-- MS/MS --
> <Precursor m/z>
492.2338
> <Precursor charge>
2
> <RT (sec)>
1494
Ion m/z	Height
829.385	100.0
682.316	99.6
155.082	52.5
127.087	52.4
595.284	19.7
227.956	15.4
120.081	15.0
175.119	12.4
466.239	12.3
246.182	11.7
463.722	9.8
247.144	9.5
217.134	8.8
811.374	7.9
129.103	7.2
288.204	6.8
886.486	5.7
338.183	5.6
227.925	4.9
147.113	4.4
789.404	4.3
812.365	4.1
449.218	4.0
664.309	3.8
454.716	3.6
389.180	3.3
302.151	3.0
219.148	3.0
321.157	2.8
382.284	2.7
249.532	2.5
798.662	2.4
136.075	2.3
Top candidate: GPFSEQYR
Probability correct: 0.99
Alternatives: none
Molecular formula: C44H62N12O14; Theoretical neutral mass: 982.4508 Da; Backbone bonds with an ion: 7 of 7; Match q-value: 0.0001; Measured neutral mass: 982.453 Da
Ion assignments: immonium F at 120.08 | a2 at 127.09 | immonium Y at 136.08 | b2 at 155.08 | y1 at 175.12 | b3 at 302.15 | y2-NH3 at 321.16 | y2 at 338.18 | b4 at 389.18 | y3-NH3 at 449.22 | y7-H2O++ at 454.72 | y7++ at 463.72 | y3 at 466.24 | y4 at 595.28 | y5-H2O at 664.31 | y5 at 682.32 | y6-H2O at 811.37 | y6-NH3 at 812.37 | y6 at 829.39

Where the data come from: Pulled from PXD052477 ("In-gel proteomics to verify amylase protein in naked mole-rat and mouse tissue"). The study covers Mus musculus and Heterocephalus glaber. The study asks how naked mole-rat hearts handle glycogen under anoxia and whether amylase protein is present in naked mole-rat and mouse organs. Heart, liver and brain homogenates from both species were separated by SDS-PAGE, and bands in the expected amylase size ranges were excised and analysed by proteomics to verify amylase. Proteins were subjected to digestion with trypsin. Tandem mass spectra were obtained on Orbitrap Exploris 480 by means of HCD fragmentation.